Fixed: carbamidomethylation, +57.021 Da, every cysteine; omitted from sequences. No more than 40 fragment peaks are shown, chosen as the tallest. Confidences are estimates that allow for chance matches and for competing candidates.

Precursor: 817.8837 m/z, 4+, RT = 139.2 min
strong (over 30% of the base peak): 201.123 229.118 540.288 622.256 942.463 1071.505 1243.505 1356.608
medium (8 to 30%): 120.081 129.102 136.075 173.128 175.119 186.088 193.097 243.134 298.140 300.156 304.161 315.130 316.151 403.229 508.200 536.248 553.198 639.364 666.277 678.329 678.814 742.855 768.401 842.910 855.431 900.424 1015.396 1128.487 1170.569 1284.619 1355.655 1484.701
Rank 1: DLAMM[Oxidation]IHDQGDLIDSIEANVESSEVHVER (low); DLAM[Oxidation]MIHDQGDLIDSIEANVESSEVHVER (low)
The fragments leave the site open.
Protein: Syntaxin-12 (Stx12, Q9ER00)
Observed mass: 3267.506 Da
Peak identities under the best match: a2 201.123; y9 1071.505; y8 942.463; b2 229.118; b11 1243.505; b11(2+) 622.256; y4 540.288; y11 1284.619; y16(2+) 900.424; y10 1170.569; y13(2+) 742.855; int(IDS-18) 298.140; b3 300.156; y7 855.431; y5 639.364; y2 304.161; y3 403.229; y12 1355.655; y13 1484.701; y12(2+) 678.329; y1 175.119; y6 768.401; b10 1128.487; y15(2+) 842.910; int(IDS) 316.151; int(EAN) 315.130; int(IE) 243.134; int(QG) 186.088

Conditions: Source organism: Mus musculus. Conditions of this sample: genotype: wild type; material: bladder; extract: integral membrane fraction (carbonate-extracted); time: adult. The proteins had been digested by trypsin.